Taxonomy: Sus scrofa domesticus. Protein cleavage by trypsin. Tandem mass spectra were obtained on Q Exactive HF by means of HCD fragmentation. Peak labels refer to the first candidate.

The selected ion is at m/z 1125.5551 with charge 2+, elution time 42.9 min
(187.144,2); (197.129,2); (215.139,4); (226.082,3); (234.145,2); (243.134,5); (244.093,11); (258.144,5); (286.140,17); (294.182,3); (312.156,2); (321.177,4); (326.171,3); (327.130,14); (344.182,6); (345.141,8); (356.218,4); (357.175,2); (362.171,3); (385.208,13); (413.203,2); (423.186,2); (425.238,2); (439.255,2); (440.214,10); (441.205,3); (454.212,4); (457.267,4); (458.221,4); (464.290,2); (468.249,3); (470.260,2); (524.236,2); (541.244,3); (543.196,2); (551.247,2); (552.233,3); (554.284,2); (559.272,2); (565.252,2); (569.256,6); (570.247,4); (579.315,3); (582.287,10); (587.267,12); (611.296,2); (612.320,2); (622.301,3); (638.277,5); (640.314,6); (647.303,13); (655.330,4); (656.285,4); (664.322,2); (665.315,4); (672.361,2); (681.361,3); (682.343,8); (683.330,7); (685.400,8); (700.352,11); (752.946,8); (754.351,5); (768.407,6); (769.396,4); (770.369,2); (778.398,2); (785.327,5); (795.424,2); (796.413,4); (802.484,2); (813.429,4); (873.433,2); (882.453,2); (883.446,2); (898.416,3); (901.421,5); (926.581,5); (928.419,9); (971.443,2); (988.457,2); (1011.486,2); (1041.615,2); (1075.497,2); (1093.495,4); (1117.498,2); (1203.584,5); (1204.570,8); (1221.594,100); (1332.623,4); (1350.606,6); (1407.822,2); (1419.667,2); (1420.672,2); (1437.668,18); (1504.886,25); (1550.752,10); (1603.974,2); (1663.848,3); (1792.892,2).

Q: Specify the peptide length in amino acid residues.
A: Residue count: 20.

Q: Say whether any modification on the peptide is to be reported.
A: Yes. Modification list: carbamidomethylation on C13.

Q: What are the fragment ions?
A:
1221.594	y11
1437.668	y13
327.130	b3-H2O
587.267	b5
244.093	b2
700.352	b6
582.287	y5
440.214	b4-H2O
1550.752	y14
928.419	y8
345.141	b3
1204.570	y11-NH3
682.343	b6-H2O
683.330	b6-NH3
569.256	b5-H2O
344.182	int. ETL
640.314	int. PPVC(cam)SV
1203.584	y11-H2O
243.134	int. LE
458.221	b4
356.218	int. LEL
454.212	int. PPVC(cam)
321.177	y3
813.429	b7
457.267	int. TLEL
796.413	b7-NH3
1332.623	y12-H2O
215.139	int. TL
226.082	b2-H2O
1663.848	y15
326.171	int. ETL-H2O
468.249	y4
681.361	y6
541.244	int. PPVC(cam)S
294.182	int. PPV
795.424	b7-H2O
672.361	a6
611.296	y11++
187.144	int. TL-CO
197.129	int. PV
1792.892	y16
559.272	a5
883.446	b8-NH3
1420.672	y13-H2O iso1
1419.667	y13-H2O
234.145	y2
882.453	b8-H2O

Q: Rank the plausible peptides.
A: NETLELLSEPPVC(cam)SVNFSSK
Match confidence: confident, 99%

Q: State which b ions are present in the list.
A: b2, b3, b4, b5, b6 and b7.

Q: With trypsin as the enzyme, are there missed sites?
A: It has none.